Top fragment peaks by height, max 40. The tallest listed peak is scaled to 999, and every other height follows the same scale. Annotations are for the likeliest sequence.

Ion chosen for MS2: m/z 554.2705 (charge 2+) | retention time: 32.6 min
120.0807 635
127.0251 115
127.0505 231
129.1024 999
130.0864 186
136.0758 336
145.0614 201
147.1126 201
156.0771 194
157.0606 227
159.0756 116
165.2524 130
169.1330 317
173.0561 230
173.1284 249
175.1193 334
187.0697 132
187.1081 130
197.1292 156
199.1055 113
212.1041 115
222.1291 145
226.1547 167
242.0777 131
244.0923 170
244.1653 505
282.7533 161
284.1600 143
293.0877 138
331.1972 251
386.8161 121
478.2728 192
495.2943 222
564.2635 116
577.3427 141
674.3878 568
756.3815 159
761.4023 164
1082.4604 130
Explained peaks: 129.1024 is y1-H2O; 120.0807 is immonium F; 674.3878 is y6; 244.1653 is y2; 331.1972 is y3; 173.0561 is b2; 145.0614 is a2; 147.1126 is y1; 478.2728 is y4; 130.0864 is y1-NH3; 226.1547 is y2-H2O; 284.1600 is internal SPV; 577.3427 is y5; 242.0777 is b3-H2O
Peptide: GDSSSPVFSPK
How sure: near certain
Formula: C48H74N12O18
Explained intensity: 51%
Measured neutral mass: 1106.526 Da
Residues whose order the peaks leave open: G1-D2

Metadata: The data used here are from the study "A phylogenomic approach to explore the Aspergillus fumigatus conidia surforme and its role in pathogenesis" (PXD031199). Conditions of this sample: material: conidial surface peptides (trypsin shaving); medium: potato dextrose agar. Digested with trypsin. The data come from Q Exactive HF.